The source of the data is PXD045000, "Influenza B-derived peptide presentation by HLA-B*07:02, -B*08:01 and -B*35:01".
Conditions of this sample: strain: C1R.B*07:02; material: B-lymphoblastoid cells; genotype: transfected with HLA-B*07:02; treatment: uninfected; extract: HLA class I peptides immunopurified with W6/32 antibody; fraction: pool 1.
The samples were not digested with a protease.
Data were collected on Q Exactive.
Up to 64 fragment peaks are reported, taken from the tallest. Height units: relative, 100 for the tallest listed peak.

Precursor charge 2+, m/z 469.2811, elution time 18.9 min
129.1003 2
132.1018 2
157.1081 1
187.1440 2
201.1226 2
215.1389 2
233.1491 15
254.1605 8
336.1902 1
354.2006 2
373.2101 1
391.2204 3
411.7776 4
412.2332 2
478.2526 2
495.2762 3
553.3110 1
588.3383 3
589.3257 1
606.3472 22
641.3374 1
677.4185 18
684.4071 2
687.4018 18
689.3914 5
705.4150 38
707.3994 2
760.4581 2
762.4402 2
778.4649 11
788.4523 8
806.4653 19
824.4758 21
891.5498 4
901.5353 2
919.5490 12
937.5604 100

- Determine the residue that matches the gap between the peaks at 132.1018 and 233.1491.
  The residue matching the gap of 101.0473 is threonine (T), residue mass 101.0477.

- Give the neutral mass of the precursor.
  Multiplying (m/z − 1.00728) by 2 gives a neutral mass of 936.548 Da.

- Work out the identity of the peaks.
  132.10 = y1; 233.15 = y2; 684.41 = y6; 254.16 = b2; 391.22 = b3; 478.25 = b4; 606.35 = b5; 705.42 = b6; 806.47 = b7; 215.14 = y2-H2O; 373.21 = b3-H2O; 588.34 = b5-H2O; 589.33 = b5-NH3; 687.40 = b6-H2O; 788.45 = b7-H2O; 677.42 = a6; 778.46 = a7; 937.56 = prec; 201.12 = int(VT)

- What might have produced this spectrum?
  1. RPHSKVTL, firm

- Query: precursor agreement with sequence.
  Theoretical m/z = 469.2825, thus error = -3.0 ppm.

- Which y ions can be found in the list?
  y1, y2 and y6.